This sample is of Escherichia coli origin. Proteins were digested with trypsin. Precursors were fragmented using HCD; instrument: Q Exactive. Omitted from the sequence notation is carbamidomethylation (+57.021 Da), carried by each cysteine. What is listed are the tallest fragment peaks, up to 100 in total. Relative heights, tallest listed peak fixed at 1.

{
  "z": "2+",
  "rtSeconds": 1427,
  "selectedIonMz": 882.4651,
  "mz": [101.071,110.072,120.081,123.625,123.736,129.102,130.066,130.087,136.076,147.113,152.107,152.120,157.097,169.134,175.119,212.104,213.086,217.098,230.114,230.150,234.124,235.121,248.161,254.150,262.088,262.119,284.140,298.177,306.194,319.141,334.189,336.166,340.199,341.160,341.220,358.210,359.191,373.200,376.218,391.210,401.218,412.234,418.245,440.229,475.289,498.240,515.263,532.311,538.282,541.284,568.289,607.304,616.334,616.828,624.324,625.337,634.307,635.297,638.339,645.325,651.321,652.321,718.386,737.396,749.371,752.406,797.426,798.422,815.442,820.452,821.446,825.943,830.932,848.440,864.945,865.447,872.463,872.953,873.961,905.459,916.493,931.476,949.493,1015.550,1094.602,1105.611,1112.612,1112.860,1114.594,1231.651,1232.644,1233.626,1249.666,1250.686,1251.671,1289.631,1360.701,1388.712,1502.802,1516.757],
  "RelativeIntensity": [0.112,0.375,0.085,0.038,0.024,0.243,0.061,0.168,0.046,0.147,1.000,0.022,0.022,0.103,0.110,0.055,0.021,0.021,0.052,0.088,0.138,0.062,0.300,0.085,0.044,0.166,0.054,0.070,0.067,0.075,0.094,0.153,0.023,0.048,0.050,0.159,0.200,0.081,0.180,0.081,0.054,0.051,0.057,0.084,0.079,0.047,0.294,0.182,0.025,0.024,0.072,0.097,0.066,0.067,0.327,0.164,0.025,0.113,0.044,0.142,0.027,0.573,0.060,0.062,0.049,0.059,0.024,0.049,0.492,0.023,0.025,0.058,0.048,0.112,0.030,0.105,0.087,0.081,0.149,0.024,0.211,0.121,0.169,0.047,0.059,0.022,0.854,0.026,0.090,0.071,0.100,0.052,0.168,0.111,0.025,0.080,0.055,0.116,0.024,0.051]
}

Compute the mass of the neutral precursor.
Take the m/z, subtract 1.00728, multiply what remains by 2, and you get 1762.916 Da.

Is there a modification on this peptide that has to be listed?
Yes. Modification(s): crotonylation on K4.

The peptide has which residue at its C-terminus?
The residue is lysine (K).

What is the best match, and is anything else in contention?
* NFGK[+68.0262]HPVTPWGVQTK (0.99)

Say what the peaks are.
Q immonium 101.071, H immonium 110.072, F immonium 120.081, y1-18 129.102, y1-17 130.087, y1 147.113, int. GV 157.097, int. QT-18 212.104, int. QT 230.114, y2-18 230.150, a2 234.124, int. HP 235.121, y2 248.161, int. GK[+68.0262] 254.150, b2 262.119, int. PW 284.140, int. PVT 298.177, int. K[+68.0262]H-28 306.194, b3 319.141, int. K[+68.0262]H 334.189, int. PWG 341.160, y3-18 358.210, y3-17 359.191, y3 376.218, int. GK[+68.0262]H 391.210, int. FGK[+68.0262] 401.218, int. PWGV 440.229, y4 475.289, b4-17 498.240, b4 515.263, y5 532.311, int. PWGVQ 568.289, y11-18^2 616.334, y11-17^2 616.828, a5 624.324, y11^2 625.337, b5-18 634.307, b5-17 635.297, b11^2 645.325, b5 652.321, y6 718.386, b6 749.371, y7-18 797.426, y7-17 798.422, y7 815.442, a7 820.452, b7 848.440, prec-17^2 873.961, y8 916.493, b8-18 931.476, b8 949.493, y9 1015.550, y10-18 1094.602, y10 1112.612, y11-18 1231.651, y11-18 isotope 1232.644, y11 1249.666, b11 1289.631, b12 1388.712, y13 1502.802, b13 1516.757

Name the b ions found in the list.
b2, b3, b4, b5, b6, b7, b8, b11, b12 and b13.

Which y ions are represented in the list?
y1, y2, y3, y4, y5, y6, y7, y8, y9, y10, y11 and y13.

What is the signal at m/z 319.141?
The signal at m/z 319.141 is annotated b3: the first 3 residues (NFG), charge 1+.